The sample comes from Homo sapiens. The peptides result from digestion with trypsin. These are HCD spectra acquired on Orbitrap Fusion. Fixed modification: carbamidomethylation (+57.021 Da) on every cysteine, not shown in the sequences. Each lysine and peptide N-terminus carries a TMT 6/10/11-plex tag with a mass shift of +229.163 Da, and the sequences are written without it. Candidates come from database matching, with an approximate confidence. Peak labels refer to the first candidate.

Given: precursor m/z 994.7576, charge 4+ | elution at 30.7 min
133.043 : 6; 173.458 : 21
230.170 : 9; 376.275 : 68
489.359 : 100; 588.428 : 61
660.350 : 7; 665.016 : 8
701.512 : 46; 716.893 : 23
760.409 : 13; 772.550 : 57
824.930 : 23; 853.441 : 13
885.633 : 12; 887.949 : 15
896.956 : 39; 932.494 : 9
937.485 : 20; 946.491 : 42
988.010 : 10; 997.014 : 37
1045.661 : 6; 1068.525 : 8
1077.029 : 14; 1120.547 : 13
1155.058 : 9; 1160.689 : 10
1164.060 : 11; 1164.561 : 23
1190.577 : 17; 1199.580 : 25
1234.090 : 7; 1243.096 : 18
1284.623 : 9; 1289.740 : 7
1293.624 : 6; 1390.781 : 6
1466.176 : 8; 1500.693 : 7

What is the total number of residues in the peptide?
Its length is 30 residues.

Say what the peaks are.
489.359	y(2)
376.275	y(1)
588.428	y(3)
772.550	y(5)
701.512	y(4)
946.491	b(13)++
896.956	b(12)++
997.014	b(14)++
1199.580	b(18)++
824.930	b(10)++
1164.561	b(17)++ isotope
716.893	b(8)++
937.485	b(13)-H2O++
1243.096	b(19)++
1190.577	b(18)-H2O++
887.949	b(12)-H2O++
1077.029	b(15)++
760.409	b(9)++
853.441	b(11)++
1120.547	b(16)++
885.633	y(6)
1164.060	b(17)++
988.010	b(14)-H2O++
1160.689	y(8)
1155.058	b(17)-H2O++
230.170	tag ion
1284.623	b(20)-H2O++
1068.525	b(15)-NH3++
1466.176	b(23)++
660.350	b(7)++
1289.740	y(9)
1234.090	b(19)-H2O++
133.043	immonium C(cam)
1390.781	y(10)
1293.624	b(20)++
1045.661	y(7)

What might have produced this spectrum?
KCNQWSGLSEGSVTCSSASTTEDCIALVLK
Reliability: very strong
Competing matches: none in contention

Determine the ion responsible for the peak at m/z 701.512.
That's y(4) at m/z 701.512, in other words the last 4 residues (LVLK), charge 1+.

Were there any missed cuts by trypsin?
1 missed, following K1.

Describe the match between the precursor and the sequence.
Theory gives m/z 994.7572; the error is then +0.4 ppm.